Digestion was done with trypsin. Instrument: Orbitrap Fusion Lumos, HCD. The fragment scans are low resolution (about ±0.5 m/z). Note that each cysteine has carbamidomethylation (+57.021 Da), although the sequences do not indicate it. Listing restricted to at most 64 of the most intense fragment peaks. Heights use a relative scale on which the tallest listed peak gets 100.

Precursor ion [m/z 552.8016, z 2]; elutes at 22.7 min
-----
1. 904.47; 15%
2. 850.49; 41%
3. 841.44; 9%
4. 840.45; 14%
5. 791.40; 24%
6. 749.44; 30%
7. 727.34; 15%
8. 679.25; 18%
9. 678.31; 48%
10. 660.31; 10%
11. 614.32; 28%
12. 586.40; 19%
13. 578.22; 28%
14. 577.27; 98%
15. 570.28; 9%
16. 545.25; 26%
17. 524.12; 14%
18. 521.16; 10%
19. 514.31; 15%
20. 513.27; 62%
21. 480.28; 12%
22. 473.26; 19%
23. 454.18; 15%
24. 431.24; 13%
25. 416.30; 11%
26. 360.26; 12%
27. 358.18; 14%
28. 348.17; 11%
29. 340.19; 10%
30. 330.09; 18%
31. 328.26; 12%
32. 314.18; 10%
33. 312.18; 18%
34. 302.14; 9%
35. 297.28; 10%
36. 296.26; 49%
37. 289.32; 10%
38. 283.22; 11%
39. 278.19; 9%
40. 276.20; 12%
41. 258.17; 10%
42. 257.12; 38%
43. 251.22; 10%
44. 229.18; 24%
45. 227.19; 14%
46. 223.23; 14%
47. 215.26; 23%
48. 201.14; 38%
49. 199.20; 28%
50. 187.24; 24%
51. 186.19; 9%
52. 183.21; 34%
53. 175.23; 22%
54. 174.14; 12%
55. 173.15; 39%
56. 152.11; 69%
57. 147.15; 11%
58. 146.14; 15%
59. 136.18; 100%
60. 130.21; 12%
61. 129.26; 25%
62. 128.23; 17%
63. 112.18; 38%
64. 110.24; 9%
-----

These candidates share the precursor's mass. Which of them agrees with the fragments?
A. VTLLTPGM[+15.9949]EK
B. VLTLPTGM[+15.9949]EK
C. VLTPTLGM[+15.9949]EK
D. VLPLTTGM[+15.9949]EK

A fits best. Matches among the b and y ions: 10 for A, 7 for B, 7 for C and 4 for D.

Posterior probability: 99%
Annotated peaks: a2 = 173.15 | b2-H2O = 183.21 | b2 = 201.14 | y2 = 276.20 | y5(2+) = 289.32 | b3-H2O = 296.26 | b3 = 314.18 | y4 = 480.28 | y5 = 577.27 | y5+i = 578.22 | y6-H2O = 660.31 | y6 = 678.31 | y6+i = 679.25 | y7 = 791.40 | y8 = 904.47